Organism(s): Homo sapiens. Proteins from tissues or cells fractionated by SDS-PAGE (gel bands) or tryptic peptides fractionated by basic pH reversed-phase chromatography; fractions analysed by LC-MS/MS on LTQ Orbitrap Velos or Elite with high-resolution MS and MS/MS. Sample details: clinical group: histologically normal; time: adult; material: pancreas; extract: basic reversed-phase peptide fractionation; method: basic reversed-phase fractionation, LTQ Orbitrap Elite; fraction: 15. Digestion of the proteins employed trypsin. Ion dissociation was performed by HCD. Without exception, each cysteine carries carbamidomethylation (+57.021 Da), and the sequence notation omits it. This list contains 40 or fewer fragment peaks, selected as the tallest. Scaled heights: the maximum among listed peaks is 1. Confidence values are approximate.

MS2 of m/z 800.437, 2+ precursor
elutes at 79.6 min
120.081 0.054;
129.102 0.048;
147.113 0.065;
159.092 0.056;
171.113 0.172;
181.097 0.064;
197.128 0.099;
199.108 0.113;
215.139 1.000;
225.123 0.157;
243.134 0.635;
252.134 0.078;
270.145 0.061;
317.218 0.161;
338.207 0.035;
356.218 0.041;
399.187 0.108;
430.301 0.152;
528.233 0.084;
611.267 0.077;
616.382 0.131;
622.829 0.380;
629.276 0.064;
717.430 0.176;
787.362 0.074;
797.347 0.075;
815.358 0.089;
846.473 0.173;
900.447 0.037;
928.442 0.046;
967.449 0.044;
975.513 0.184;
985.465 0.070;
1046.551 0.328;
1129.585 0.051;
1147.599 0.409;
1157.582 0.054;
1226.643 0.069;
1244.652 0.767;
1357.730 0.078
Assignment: Q[Deamidated]ILPTAEETWLGLK (prob. 70%) / Q[Deamidated]IIPTAEETWLGLK (prob. 30%)
I/L variants: identical fragment masses.
Neutral mass: 1598.859 Da
Peak assignments for the leading candidate: y1 (147.113), y3 (317.218), y4 (430.301), y5 (616.382), y6 (717.430), y7 (846.473), y8 (975.513), y9 (1046.551), y10 (1147.599), y11 (1244.652), y11 2+ (622.829), y12 (1357.730), b2 (243.134), b3 (356.218), y1-H2O (129.102), y10-H2O (1129.585), y11-H2O (1226.643), b2-H2O (225.123), b3-H2O (338.207), a2 (215.139), LG internal (171.113), PT-H2O internal (181.097), PT internal (199.108), PTA-H2O internal (252.134), PTA internal (270.145), PTAE internal (399.187), PTAEE internal (528.233), PTAEET internal (629.276), imm. W (159.092)